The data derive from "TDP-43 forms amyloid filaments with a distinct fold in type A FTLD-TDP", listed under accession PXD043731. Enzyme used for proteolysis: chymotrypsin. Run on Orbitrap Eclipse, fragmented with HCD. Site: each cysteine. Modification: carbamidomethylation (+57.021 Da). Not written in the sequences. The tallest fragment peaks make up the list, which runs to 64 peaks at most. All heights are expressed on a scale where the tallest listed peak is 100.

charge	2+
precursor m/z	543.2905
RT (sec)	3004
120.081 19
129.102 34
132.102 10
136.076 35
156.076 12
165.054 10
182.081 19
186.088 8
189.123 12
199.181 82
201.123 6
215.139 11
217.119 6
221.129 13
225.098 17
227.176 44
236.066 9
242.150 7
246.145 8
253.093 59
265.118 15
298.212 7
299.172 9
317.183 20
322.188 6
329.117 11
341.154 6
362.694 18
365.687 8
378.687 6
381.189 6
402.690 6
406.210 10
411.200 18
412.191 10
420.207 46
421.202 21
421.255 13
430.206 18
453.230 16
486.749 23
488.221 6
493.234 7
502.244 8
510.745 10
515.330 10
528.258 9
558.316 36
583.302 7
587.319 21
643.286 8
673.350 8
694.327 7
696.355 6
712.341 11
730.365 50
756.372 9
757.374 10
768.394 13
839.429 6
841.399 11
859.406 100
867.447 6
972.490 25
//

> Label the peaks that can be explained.
F immonium = 120.081, a2 = 199.181, DH-CO internal = 225.098, b2 = 227.176, DH internal = 253.093, y2 = 322.188, y6^2+ = 365.687, y7-H2O^2+ = 421.202, y3 = 421.255, y7^2+ = 430.206, y8^2+ = 486.749, y4 = 558.316, y6 = 730.365, y7-H2O = 841.399, y7 = 859.406, y8 = 972.490

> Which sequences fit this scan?
* LLEGDHVRF	0.99

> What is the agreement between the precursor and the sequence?
Calculation gives m/z 543.2905, hence an error of -0.1 ppm.